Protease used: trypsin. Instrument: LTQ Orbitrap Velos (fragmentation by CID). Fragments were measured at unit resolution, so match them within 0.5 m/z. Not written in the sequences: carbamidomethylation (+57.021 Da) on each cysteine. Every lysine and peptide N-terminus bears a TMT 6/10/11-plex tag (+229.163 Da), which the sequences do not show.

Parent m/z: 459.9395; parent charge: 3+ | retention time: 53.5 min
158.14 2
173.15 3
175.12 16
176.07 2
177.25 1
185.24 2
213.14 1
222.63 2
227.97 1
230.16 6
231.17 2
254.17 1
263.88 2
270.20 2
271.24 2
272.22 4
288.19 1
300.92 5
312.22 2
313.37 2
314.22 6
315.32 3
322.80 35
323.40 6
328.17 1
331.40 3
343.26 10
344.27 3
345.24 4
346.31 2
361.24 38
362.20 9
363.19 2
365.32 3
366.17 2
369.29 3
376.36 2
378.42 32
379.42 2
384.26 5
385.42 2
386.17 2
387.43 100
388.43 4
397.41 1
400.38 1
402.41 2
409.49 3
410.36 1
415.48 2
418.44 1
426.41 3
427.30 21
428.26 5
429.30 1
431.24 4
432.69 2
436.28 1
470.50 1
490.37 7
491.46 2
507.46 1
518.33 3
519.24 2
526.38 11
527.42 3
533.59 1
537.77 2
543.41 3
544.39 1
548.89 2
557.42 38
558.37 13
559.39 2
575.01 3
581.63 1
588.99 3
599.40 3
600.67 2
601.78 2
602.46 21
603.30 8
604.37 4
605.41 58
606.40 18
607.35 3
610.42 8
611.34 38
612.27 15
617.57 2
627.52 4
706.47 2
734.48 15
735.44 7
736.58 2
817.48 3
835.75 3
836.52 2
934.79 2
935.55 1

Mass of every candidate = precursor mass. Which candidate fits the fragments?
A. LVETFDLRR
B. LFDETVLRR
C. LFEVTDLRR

Chosen: B (LFDETVLRR).

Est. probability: 99%
Matched peaks: y1 at 175.12 | y4(2+) at 272.22 | y5(2+) at 322.80 | y2 at 331.40 | b1 at 343.26 | y6-H2O(2+) at 378.42 | y6(2+) at 387.43 | y3-NH3 at 427.30 | y3-NH3 M+1 at 428.26 | b2 at 490.37 | b2 M+1 at 491.46 | y8(2+) at 518.33 | y4-NH3 at 526.38 | y4-NH3 M+1 at 527.42 | y4 at 543.41 | y4 M+1 at 544.39 | b8(2+) at 602.46 | b3 at 605.41 | b3 M+1 at 606.40 | b4 at 734.48 | b4 M+1 at 735.44 | b5-H2O at 817.48